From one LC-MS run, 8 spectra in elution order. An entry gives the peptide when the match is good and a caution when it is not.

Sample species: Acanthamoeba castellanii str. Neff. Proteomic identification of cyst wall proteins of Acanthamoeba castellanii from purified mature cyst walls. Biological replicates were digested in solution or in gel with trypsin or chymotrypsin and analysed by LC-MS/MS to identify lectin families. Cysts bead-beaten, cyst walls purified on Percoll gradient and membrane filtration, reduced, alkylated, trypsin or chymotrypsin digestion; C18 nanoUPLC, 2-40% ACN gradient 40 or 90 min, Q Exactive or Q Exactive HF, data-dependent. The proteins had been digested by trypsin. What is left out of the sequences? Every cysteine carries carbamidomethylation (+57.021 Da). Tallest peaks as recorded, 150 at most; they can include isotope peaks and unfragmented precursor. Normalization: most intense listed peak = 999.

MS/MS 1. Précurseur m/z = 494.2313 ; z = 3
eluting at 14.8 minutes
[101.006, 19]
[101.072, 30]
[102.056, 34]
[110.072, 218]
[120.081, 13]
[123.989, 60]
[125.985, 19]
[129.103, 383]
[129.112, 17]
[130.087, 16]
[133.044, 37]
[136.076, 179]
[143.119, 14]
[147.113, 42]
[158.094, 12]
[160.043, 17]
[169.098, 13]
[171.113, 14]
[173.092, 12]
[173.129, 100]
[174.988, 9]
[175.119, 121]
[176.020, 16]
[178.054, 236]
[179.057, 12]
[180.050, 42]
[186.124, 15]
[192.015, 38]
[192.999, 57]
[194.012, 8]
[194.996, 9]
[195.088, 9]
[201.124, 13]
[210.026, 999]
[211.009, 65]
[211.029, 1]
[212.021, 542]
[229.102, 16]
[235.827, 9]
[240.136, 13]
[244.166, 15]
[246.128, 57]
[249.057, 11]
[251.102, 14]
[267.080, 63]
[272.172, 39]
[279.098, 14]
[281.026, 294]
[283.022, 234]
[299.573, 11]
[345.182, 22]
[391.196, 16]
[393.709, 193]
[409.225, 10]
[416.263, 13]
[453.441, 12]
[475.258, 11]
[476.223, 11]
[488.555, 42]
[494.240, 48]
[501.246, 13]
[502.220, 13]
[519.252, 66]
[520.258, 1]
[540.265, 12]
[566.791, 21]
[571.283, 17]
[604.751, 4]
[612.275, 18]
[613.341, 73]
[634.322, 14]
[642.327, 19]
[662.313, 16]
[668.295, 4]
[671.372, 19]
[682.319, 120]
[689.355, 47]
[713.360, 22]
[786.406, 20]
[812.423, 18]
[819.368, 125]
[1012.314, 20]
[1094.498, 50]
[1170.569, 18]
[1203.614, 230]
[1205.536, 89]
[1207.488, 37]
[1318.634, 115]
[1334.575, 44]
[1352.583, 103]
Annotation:
175.12	y1
391.20	y3
519.25	y4
682.32	y5
819.37	y6
1094.50	y9
612.28	y10(2+)
1352.58	y11
662.31	b6
158.09	y1-17
501.25	y4-18
502.22	y4-17
1205.54	y10-18
1334.58	y11-18
240.14	b2-18
634.32	a6
488.56	precursor-17(3+)
101.07	imm Q
102.06	imm E
110.07	imm H
120.08	imm F
129.11	imm R
136.08	imm Y
520.26	y4 13C
Proposed peptide: KEEAGFHYQSER
Chance of being right: 99%
Precursor error: -1.5 ppm
Backbone bonds with an ion: 8 of 11
Organism: Acanthamoeba castellanii

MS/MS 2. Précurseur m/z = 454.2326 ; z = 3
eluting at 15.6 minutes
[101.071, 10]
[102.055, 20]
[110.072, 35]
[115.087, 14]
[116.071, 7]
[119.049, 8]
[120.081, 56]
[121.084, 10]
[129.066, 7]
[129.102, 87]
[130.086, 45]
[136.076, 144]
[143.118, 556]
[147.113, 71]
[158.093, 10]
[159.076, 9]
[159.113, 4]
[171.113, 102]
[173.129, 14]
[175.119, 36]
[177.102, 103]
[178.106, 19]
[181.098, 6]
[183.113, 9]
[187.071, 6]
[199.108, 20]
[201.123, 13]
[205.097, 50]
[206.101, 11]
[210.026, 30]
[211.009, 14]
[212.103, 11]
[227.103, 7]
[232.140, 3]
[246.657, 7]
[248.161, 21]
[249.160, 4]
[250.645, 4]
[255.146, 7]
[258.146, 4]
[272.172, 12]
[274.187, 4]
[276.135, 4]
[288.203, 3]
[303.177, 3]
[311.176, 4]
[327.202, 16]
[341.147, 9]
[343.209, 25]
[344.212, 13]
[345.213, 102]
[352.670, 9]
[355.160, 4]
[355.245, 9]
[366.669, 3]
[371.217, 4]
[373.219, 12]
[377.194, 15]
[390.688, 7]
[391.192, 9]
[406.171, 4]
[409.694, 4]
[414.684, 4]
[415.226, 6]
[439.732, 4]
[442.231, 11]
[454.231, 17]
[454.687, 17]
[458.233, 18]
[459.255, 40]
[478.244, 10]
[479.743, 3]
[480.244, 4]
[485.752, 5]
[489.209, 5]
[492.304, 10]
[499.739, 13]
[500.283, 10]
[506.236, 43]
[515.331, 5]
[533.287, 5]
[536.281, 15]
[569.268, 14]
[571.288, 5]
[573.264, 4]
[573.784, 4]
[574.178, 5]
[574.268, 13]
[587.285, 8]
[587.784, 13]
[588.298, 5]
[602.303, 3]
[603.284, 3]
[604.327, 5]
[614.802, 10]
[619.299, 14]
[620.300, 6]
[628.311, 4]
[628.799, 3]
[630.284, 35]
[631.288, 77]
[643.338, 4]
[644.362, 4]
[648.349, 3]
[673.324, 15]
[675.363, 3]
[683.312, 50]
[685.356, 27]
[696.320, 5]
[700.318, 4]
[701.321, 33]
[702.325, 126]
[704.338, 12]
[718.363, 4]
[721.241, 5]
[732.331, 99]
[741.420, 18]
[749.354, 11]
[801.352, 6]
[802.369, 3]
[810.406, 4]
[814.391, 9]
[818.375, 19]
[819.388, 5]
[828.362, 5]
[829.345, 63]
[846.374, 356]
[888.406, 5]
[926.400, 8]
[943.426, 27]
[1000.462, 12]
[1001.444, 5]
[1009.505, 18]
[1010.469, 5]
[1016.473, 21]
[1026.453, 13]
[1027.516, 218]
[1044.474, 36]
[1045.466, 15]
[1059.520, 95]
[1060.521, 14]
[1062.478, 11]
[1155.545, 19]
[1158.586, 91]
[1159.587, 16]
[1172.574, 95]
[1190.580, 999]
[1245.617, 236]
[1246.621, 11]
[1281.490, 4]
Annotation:
147.11	y1
248.16	y2
345.21	y3
459.26	y4
588.30	y5
685.36	y6
814.39	y7
485.75	y8(2+)
1027.52	y9
1190.58	y10
171.11	b2
1016.47	b9
129.10	y1-18
130.09	y1-17
116.07	y2-17(2+)
327.20	y3-18
442.23	y4-17
1009.51	y9-18
1172.57	y10-18
587.29	y10-17(2+)
499.74	b9-18(2+)
143.12	a2
454.23	precursor(3+)
181.10	PT-18 internal
199.11	PT internal
212.10	NP internal
227.10	EP internal
341.15	PEN internal
377.19	YGR internal
506.24	YGRE internal
102.06	imm E
136.08	imm Y
Proposed peptide: GIYGREPENPTK
Chance of being right: 99%
Precursor error: -1.7 ppm
Backbone bonds with an ion: 10 of 11
Organism: Acanthamoeba castellanii

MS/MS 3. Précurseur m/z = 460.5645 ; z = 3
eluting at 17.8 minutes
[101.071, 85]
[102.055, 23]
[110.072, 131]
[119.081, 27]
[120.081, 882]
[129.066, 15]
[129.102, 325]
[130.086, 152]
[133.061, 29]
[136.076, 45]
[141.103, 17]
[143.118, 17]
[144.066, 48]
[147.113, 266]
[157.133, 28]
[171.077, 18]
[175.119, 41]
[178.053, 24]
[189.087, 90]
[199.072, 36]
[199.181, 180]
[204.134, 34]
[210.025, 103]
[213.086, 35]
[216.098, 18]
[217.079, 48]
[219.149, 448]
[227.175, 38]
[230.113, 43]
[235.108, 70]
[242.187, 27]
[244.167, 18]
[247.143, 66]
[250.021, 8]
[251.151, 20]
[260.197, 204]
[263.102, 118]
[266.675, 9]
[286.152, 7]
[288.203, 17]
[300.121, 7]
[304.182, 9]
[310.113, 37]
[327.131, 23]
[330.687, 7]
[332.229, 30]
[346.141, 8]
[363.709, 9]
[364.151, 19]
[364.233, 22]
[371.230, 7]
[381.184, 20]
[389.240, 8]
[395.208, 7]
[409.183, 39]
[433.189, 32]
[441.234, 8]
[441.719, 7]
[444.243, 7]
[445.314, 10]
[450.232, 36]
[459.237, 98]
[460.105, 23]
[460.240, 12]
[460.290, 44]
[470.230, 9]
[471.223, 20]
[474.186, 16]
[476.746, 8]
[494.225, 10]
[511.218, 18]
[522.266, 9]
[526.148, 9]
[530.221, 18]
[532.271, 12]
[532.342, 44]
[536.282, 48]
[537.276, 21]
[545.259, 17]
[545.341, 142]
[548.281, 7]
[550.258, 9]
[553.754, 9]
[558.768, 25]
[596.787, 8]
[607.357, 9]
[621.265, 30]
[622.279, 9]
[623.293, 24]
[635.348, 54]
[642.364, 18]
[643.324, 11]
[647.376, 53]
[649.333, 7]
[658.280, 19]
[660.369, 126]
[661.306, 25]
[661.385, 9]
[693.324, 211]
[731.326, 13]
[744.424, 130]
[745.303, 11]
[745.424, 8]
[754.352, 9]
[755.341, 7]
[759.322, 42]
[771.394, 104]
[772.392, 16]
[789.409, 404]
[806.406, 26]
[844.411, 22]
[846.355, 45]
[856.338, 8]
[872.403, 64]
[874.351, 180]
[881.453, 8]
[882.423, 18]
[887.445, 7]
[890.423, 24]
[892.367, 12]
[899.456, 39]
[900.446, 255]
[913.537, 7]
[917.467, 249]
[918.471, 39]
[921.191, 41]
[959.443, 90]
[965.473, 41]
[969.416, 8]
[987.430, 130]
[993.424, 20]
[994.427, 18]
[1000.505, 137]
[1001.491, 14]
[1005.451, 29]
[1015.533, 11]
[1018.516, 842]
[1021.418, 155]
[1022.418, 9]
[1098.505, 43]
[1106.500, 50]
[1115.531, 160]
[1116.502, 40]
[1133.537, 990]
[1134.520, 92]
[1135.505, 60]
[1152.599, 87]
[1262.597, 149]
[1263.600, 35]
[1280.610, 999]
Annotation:
147.11	y1
260.20	y2
389.24	y3
545.34	y4
660.37	y5
330.69	y5(2+)
789.41	y6
395.21	y6(2+)
917.47	y7
1018.52	y8
1133.54	y9
1280.61	y10
247.14	b2
129.10	y1-18
130.09	y1-17
242.19	y2-18
371.23	y3-18
771.39	y6-18
899.46	y7-18
900.45	y7-17
450.23	y7-18(2+)
1000.51	y8-18
1001.49	y8-17
1115.53	y9-18
1262.60	y10-18
219.15	a2
230.11	TQ internal
235.11	FD-28 internal
263.10	FD internal
286.15	RE internal
346.14	FDT-18 internal
364.15	FDT internal
474.19	DTQE internal
530.22	EDRE internal
101.07	imm Q
102.06	imm E
120.08	imm F
772.39	y6-18 13C
918.47	y7 13C
1263.60	y10-18 13C
Proposed peptide: VFDTQEDREIK
Chance of being right: 99%
Precursor error: -0.9 ppm
Backbone bonds with an ion: 10 of 10
Organism: Acanthamoeba castellanii

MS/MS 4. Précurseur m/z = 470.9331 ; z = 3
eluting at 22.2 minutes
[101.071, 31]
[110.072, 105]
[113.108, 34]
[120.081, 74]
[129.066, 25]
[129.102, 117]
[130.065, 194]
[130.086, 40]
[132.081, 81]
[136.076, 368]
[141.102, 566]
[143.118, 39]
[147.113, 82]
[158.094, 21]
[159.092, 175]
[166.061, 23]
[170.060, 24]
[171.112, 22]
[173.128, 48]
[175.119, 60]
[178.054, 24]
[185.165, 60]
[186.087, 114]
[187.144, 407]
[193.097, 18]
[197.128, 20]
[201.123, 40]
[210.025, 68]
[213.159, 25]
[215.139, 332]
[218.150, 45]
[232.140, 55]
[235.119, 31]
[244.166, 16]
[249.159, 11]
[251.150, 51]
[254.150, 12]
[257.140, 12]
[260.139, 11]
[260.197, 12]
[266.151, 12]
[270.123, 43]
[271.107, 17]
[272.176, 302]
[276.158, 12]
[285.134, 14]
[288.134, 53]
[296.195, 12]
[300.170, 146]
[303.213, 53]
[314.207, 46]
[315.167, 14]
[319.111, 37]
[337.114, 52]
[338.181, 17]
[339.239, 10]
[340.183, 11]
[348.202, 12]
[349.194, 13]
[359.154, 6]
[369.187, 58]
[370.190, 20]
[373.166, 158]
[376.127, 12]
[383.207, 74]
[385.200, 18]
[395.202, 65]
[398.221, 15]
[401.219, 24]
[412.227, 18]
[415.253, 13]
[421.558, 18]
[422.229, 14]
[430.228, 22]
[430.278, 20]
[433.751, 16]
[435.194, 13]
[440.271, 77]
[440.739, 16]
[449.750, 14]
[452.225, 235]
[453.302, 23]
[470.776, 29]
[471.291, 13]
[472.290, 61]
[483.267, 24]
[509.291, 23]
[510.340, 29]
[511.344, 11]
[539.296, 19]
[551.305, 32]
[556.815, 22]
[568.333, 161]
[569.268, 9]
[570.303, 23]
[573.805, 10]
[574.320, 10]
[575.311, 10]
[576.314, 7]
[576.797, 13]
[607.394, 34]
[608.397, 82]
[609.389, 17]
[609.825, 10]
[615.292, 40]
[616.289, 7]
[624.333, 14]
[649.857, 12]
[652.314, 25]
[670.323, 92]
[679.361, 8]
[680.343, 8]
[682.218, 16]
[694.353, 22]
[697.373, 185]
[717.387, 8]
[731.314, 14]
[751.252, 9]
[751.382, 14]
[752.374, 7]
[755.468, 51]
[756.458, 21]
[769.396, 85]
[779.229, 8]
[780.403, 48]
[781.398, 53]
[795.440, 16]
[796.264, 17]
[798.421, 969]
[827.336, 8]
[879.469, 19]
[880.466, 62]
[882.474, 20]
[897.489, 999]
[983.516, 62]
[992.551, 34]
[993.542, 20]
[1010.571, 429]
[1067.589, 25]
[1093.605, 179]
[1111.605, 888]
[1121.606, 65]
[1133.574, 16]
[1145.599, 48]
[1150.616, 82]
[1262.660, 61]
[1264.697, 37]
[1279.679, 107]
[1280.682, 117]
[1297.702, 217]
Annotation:
147.11	y1
303.21	y2
440.27	y3
568.33	y4
697.37	y5
349.19	y5(2+)
798.42	y6
897.49	y7
1010.57	y8
1297.70	y10
300.17	b2
401.22	b3
129.10	y1-18
130.09	y1-17
551.31	y4-17
276.16	y4-17(2+)
679.36	y5-18
680.34	y5-17
340.18	y5-18(2+)
780.40	y6-18
781.40	y6-17
879.47	y7-18
880.47	y7-17
440.74	y7-17(2+)
992.55	y8-18
993.54	y8-17
1093.61	y9-18
1279.68	y10-18
1280.68	y10-17
383.21	b3-18
624.33	b10-17(2+)
272.18	a2
173.13	VT-28 internal
185.17	LV-28 internal
187.14	TL-28 internal
197.13	TL-18 internal
201.12	VT internal
213.16	LV internal
215.14	TL internal
260.14	WT-28 internal
270.12	WT-18 internal
288.13	WT internal
296.20	TLV-18 internal
314.21	TLV internal
359.15	TEQ internal
415.25	TLVT internal
101.07	imm Q
110.07	imm H
159.09	imm W
Proposed peptide: LWTLVTEQHRK
Chance of being right: 99%
Precursor error: -0.3 ppm
Backbone bonds with an ion: 10 of 10
Organism: Acanthamoeba castellanii

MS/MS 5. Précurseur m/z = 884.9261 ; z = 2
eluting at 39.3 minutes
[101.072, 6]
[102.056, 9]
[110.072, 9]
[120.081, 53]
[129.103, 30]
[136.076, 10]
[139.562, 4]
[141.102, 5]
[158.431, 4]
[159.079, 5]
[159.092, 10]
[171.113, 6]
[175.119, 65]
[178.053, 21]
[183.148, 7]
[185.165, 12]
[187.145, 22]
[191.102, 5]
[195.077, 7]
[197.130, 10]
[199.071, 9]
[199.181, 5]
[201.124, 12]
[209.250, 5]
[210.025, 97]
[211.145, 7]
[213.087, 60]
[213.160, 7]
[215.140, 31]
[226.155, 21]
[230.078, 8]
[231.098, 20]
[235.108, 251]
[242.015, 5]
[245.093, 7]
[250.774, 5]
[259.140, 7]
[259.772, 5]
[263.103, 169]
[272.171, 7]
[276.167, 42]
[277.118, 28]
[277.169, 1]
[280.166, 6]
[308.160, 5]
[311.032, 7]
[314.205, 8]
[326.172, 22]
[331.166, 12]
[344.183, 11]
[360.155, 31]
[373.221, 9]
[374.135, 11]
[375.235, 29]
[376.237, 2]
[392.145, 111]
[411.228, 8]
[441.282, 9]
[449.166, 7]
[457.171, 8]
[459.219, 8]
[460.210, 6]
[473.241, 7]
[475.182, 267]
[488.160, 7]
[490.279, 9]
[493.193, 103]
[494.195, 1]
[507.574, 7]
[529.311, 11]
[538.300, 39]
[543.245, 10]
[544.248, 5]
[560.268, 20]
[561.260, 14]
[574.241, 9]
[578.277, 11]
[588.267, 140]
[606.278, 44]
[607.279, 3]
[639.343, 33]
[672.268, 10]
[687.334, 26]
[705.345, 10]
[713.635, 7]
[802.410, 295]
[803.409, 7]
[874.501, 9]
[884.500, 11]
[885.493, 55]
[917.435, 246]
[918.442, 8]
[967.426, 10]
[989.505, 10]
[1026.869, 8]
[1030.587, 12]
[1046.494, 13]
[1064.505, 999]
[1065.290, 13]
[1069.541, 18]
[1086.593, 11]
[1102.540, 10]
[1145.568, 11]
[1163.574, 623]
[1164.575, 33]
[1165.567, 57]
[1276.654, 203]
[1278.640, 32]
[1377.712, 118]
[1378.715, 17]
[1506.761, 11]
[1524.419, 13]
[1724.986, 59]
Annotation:
175.12	y1
276.17	y2
375.24	y3
538.30	y4
639.34	y5
802.41	y6
917.44	y7
459.22	y7(2+)
1064.51	y8
1163.57	y9
1276.65	y10
1377.71	y11
1506.76	y12
263.10	b2
392.15	b3
493.19	b4
606.28	b5
705.35	b6
259.14	y2-17
1046.49	y8-18
1145.57	y9-18
245.09	b2-18
374.14	b3-18
475.18	b4-18
588.27	b5-18
687.33	b6-18
235.11	a2
185.17	LV-28 internal
187.15	TL-28 internal
197.13	TL-18 internal
201.12	VT internal
213.09	ET-18 internal
213.16	LV internal
215.14	TL internal
231.10	ET internal
277.12	FE internal
314.21	TLV internal
326.17	ETL-18 internal
344.18	ETL internal
102.06	imm E
120.08	imm F
136.08	imm Y
277.17	y2 13C
376.24	y3 13C
494.20	b4 13C
607.28	b5 13C
803.41	y6 13C
918.44	y7 13C
1164.58	y9 13C
1378.72	y11 13C
Proposed peptide: DFETLVFDYTYVTR
Chance of being right: 75%
Other contenders: DFETIVFDYTYVTR - 20%
The I/L forms fit the peaks equally well.

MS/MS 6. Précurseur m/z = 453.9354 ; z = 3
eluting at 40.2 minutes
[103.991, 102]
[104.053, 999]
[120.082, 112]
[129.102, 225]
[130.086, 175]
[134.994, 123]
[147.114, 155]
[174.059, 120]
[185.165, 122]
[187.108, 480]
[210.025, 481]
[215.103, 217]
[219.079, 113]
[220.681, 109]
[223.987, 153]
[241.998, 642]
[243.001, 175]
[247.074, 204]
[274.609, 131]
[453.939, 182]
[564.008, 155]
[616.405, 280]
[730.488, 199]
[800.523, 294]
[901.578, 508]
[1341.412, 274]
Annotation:
147.11	y1
616.41	y5
800.52	y7
901.58	y8
247.07	b2
129.10	y1-18
130.09	y1-17
219.08	a2
453.94	precursor(3+)
187.11	DV-28 internal
215.10	DV internal
104.05	imm M
Proposed peptide: MDVLTALKEVLK
Chance of being right: 90%
Precursor error: +0.0 ppm
Backbone bonds with an ion: 5 of 11
Organism: Acanthamoeba castellanii

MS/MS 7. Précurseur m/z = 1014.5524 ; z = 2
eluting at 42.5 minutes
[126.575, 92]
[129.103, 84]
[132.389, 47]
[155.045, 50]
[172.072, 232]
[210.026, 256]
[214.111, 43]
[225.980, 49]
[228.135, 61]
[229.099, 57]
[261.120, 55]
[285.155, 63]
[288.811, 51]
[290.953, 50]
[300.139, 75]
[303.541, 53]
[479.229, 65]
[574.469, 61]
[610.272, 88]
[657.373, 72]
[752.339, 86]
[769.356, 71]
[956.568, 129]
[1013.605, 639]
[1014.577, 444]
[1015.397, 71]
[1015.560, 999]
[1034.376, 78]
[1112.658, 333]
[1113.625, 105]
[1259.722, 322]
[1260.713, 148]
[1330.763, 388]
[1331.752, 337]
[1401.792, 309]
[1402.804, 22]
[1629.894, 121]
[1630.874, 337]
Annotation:
956.57	y9
1112.66	y11
1259.72	y12
1330.76	y13
1401.79	y14
1629.89	y16
172.07	b2
285.16	b3
769.36	b8
129.10	y1-18
657.37	y13-17(2+)
155.05	b2-17
479.23	b5-17
610.27	b6-17
752.34	b8-17
229.10	PM internal
1402.80	y14 13C
Proposed peptide: GNLNPMAAFVGGIVAQEVIK
Chance of being right: 90%
Precursor error: +1.4 ppm
Backbone bonds with an ion: 8 of 19
Organism: Acanthamoeba castellanii

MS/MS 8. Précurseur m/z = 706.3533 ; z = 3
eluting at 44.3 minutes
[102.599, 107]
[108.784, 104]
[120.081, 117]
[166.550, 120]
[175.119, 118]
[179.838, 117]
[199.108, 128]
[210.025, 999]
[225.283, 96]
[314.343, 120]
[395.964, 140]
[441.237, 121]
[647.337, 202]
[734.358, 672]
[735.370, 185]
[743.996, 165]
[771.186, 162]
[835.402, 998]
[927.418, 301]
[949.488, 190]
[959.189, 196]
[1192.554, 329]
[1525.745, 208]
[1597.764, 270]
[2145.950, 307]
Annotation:
175.12	y1
647.34	y5
734.36	y6
835.40	y7
1192.55	y10
441.24	b4
Proposed peptide: (+42.01)-SLPTIEELEDLTSQCLAR
Chance of being right: 90%
Precursor error: +1.1 ppm
Backbone bonds with an ion: 6 of 17
Organism: Acanthamoeba castellanii